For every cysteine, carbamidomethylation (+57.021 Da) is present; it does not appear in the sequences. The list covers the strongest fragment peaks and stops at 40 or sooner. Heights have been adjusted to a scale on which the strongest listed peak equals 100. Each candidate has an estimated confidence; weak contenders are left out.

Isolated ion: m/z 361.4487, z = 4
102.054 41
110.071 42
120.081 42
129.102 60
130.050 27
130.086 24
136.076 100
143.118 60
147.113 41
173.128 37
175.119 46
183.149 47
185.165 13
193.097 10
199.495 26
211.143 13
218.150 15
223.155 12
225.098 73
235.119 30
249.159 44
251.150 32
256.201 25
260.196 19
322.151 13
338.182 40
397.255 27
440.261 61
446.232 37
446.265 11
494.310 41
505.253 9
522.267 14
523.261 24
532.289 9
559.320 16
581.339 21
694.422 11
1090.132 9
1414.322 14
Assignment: SHLQGEPLSPHIK
Chance of being right: 99%
Elemental formula: C64H103N19O19
Calculated monoisotopic mass: 1441.7678 Da
Cleavages seen: 9 of 12
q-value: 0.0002
Measured neutral mass: 1441.766 Da
Assigned peaks: 147.113 y1; 260.196 y2; 397.255 y3; 494.310 y4; 581.339 y5; 694.422 y6; 225.098 b2; 338.182 b3; 523.261 b5; 129.102 y1-H2O; 130.086 y1-NH3; 505.253 b5-H2O; 322.151 int. SPH; 532.289 int. PLSPH; 102.054 imm(E); 110.071 imm(H)

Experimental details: Organism: Schistosoma mansoni. Sample details: material: esophageal fragment of adult worm; time: adult, 45 days after mouse infection. Proteolysis: trypsin. For these measurements the instrument was Q Exactive HF.